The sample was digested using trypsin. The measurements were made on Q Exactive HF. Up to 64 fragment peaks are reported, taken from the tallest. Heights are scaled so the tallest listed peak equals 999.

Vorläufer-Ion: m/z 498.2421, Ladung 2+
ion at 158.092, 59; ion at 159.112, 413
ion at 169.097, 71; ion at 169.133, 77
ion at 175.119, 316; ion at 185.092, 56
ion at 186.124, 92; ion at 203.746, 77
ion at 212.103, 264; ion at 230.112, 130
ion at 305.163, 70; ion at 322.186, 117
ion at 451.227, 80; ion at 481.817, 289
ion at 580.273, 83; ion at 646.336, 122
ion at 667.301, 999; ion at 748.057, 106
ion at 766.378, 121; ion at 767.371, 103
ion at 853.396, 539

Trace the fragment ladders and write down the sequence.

At charge 2+, a precursor m/z of 498.2421 gives a neutral mass of 994.470 Da.

y series | from C-terminus | start H2O + H+ (19.018):
y1 175.119: +156.101 = R
y2 322.186: +147.067 = F
y3 451.227: +129.041 = E
y4 580.273: +129.046 = E
y5 667.301: +87.028 = S
y6 766.378: +99.077 = V
y7 853.396: +87.018 = S
Delta mass, final y ion to intact peptide (MH+): 142.08 = a gap consistent with A + A

Sequence with mass gaps: <142.08>SVSEEFR.

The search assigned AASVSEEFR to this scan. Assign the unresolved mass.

142.08 Da is AA, whose residues add up to 142.074.
Peptide mass: 994.472 Da (calculated).

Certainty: high
Peak labels: 175.119 is y1 +R | 322.186 is y2 +F | 451.227 is y3 +E | 580.273 is y4 +E | 667.301 is y5 +S | 766.378 is y6 +V | 853.396 is y7 +S | 230.112 is b3 +AAS | 158.092 is y1-NH3 | 305.163 is y2-NH3 | 212.103 is b3-H2O